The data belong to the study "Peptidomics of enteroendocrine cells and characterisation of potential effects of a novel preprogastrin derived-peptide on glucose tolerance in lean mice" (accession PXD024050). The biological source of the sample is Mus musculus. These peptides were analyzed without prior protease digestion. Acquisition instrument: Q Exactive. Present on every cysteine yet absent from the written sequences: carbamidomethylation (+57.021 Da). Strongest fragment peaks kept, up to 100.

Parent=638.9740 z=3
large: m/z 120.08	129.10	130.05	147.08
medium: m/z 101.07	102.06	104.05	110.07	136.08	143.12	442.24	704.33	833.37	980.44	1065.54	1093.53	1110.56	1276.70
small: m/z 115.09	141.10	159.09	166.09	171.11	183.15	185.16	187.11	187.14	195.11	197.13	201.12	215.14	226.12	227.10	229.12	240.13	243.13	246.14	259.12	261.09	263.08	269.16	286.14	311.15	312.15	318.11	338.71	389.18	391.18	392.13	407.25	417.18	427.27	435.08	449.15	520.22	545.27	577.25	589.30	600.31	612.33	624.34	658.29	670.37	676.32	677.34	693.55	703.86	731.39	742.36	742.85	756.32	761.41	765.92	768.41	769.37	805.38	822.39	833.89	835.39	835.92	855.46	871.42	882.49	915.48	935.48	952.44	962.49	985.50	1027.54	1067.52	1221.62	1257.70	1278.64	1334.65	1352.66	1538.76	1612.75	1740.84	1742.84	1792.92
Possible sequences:
1. GRIDFDEFLKMMEGVQ: 0.99
Mass error: -0.7 ppm
Intensity explained: 56%
Bond coverage: 12 of 15
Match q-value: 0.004
Species: Mus musculus
Neutral mass: 1913.900 Da
Stretches of unproven order: G1-D4
Explained peaks:
mz,ion
147.08,y1+
130.05,y1-NH3+
120.08,imm(F)
1093.53,b9+
833.37,b7+
704.33,b6+
980.44,b8+
1065.54,a9+
102.06,imm(E)
104.05,imm(M)
442.24,b4+
1334.65,b11-H2O+
1352.66,b11+
1221.62,b10+
742.36,b12++
261.09,internal ME
229.12,y2-NH3+
417.18,internal MEGV
1612.75,b13+
246.14,y2+
835.39,b14++
286.14,y3-NH3+
449.15,internal MMEG
822.39,y7+
318.11,internal MEG
520.22,internal KMME
392.13,internal MME
805.38,a7+
589.30,b5+
391.18,internal KMM